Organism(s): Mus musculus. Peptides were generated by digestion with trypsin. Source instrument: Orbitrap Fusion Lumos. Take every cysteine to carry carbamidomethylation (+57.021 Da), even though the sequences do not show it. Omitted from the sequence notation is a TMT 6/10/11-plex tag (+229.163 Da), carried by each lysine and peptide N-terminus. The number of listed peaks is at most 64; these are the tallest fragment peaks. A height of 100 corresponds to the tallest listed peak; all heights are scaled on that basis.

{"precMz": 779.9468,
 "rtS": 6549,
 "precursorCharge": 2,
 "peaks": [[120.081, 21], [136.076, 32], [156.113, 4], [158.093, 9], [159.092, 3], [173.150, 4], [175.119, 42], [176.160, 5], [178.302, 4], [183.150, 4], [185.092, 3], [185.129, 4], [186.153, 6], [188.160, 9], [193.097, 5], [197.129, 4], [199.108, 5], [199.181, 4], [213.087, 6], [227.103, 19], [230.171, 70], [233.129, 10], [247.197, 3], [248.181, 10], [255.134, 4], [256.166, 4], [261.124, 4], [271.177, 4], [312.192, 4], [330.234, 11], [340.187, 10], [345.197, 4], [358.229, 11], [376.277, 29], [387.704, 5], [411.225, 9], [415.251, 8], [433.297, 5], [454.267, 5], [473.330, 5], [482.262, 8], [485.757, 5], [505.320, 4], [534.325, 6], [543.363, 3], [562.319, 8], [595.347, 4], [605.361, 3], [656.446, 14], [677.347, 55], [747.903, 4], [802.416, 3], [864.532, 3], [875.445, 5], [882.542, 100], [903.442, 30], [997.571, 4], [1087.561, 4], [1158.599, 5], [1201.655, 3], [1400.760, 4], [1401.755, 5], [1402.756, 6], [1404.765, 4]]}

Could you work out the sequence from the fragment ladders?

With a charge of 2+, the precursor at m/z 779.9468 amounts to 1557.879 Da as a neutral molecule.

The y ladder begins at 19.018 (water plus a proton) and is read from the C-terminus:
y1 175.119: +156.101 = R
y 543.363: +368.244 = a gap that this step does not resolve
y 656.446: +113.083 = L/I
y 882.542: +226.096 = a mass that would fit E + P
y 997.571: +115.029 = D
y 1201.655: +204.084 = a mass that would fit F + G
End of the y ladder to MH+: 357.23 = Q with the terminal +229.16

Stepping through the b ions from the N-terminus, beginning from a proton (1.007):
b1 358.229: +357.222 = Q with the terminal +229.16
b2 415.251: +57.022 = G
b3 562.319: +147.068 = F
b4 677.347: +115.028 = D
b6 903.442: +226.095 = a mass that would fit E + P
b8 1087.561: +184.119 = a mass that would fit A + L/I
b9 1158.599: +71.038 = A
Beyond the last b ion, up to the whole peptide (MH+, less water): 382.28 = a gap that this step does not resolve

Between the cleavages of b 1087.561 and y 543.363, by the precursor mass: 71.03 = A
Between the cleavages of b 1158.599 and y 175.119, by the precursor mass: 226.18 = possibly L/I + L/I

Partial sequence: QGFD[226.095]LAA[226.18]R. L is written for L/I.

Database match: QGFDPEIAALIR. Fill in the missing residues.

226.095 = PE (calculated 226.095)
226.18 = LI (calculated 226.168)
The whole peptide comes to 1557.872 Da, against 1557.879 measured.

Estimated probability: 99%
Ion assignments:
m/z 175.119: y1
m/z 543.363: y5
m/z 656.446: y6
m/z 882.542: y8
m/z 997.571: y9
m/z 1201.655: y11
m/z 358.229: b1
m/z 415.251: b2
m/z 562.319: b3
m/z 677.347: b4
m/z 903.442: b6
m/z 1087.561: b8
m/z 1158.599: b9
m/z 158.093: y1-NH3
m/z 271.177: y2-NH3
m/z 864.532: y8-H2O
m/z 330.234: a1
m/z 534.325: a3
m/z 875.445: a6
m/z 185.092: internal DP-CO
m/z 185.129: internal IA
m/z 199.108: internal PE-CO
m/z 213.087: internal DP
m/z 227.103: internal PE
m/z 256.166: internal IAA
m/z 340.187: internal PEI
m/z 411.225: internal PEIA
m/z 482.262: internal PEIAA
m/z 595.347: internal PEIAAL
m/z 120.081: immonium F
m/z 230.171: cleaved tag